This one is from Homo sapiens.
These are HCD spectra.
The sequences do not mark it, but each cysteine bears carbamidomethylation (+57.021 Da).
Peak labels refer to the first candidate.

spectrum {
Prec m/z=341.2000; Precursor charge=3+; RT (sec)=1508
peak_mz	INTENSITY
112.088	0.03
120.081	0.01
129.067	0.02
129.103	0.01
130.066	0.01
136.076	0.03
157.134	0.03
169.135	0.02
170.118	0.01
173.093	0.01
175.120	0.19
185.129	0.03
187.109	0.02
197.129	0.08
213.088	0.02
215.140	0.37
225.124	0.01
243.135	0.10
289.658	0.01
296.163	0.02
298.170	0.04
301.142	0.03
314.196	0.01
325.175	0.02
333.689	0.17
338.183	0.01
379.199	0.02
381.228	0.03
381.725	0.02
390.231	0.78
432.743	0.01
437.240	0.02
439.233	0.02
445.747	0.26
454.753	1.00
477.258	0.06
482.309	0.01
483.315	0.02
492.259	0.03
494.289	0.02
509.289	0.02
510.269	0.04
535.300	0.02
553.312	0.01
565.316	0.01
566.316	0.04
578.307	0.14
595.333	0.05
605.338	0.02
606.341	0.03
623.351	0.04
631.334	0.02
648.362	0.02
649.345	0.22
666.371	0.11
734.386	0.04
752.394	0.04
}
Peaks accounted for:
y(1): 175.12
y(3): 494.29
y(4): 595.33
y(4)++: 298.17
y(5): 666.37
y(5)++: 333.69
y(6)++: 390.23
y(7)++: 454.75
b(2): 243.14
y(2)-NH3: 314.20
y(3)-NH3: 477.26
y(4)-NH3: 578.31
y(4)-NH3++: 289.66
y(5)-H2O: 648.36
y(5)-NH3: 649.35
y(5)-NH3++: 325.18
y(6)-H2O++: 381.23
y(7)-H2O++: 445.75
b(2)-H2O: 225.12
a(2): 215.14
int IA-CO: 157.13
int AT: 173.09
int IA: 185.13
int ATYR: 492.26
Imm-R-NH3: 112.09
Imm-Y: 136.08
Best candidate: IEIATYRR
Estimated confidence: 99%
Mods: none; Chemical formula: C45H76N14O13; Calculated mass: 1020.5716 Da; Precursor error: +6.4 ppm; Explained intensity: 84%; Backbone bonds with an ion: 6 of 7; Order not fixed by the main ion series: Y6-R7